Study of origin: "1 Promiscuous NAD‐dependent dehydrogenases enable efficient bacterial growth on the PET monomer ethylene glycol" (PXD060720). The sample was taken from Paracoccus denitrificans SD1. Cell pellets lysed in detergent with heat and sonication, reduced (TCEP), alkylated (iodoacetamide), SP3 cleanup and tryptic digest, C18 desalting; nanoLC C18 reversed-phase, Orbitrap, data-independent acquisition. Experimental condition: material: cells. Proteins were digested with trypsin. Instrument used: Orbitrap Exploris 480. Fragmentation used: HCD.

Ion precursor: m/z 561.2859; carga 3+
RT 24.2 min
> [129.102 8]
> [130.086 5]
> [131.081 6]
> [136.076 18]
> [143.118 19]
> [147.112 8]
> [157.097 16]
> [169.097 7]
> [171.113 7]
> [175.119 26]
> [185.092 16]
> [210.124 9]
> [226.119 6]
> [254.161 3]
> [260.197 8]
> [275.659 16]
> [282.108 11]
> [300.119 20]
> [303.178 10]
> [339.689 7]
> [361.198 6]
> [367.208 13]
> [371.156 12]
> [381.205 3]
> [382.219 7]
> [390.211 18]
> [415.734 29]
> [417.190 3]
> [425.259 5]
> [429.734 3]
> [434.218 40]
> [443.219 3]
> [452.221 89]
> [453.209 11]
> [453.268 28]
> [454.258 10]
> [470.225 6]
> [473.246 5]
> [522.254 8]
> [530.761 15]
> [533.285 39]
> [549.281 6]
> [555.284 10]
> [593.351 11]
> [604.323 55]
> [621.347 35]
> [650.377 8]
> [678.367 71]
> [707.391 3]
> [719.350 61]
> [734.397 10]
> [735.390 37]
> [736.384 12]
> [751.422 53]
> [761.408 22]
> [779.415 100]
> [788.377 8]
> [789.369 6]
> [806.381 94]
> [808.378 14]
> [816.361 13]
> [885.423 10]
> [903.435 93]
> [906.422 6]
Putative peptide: RPQAPAGTPSDAVMQR
Chance of being right: 99%
Also possible: n/a
Molecular formula: C69H116N24O23S
Theoretical neutral mass: 1680.8366 Da
Cleavages seen: 13 of 15
Measured neutral mass: 1680.836 Da
Order taken from the database: R1-P2, A4-P5
Fragment assignments: y1 at 175.119; y2 at 303.178; y3 at 434.218; y4 at 533.285; y5 at 604.323; y6 at 719.350; y7 at 806.381; y8 at 903.435; y8 2+ at 452.221; b2 at 254.161; b3 at 382.219; b5 2+ at 275.659; b6 at 621.347; b7 at 678.367; b7 2+ at 339.689; b8 at 779.415; b8 2+ at 390.211; y3-NH3 at 417.190; y7-H2O at 788.377; y8-H2O at 885.423; y8-H2O 2+ at 443.219; y10-H2O 2+ at 522.254; b8-H2O at 761.408; b8-H2O 2+ at 381.205; b9-H2O 2+ at 429.734; b10-H2O 2+ at 473.246; b11-H2O 2+ at 530.761; a6 at 593.351; a7 at 650.377; a8 at 751.422; p-H2O 3+ at 555.284; AV-CO internal at 143.118; PS-CO internal at 157.097; AP internal at 169.097; AV internal at 171.113; PS internal at 185.092; PQ internal at 226.119; PSD-H2O internal at 282.108; PSD internal at 300.119; PSDA internal at 371.156; PSDAV internal at 470.225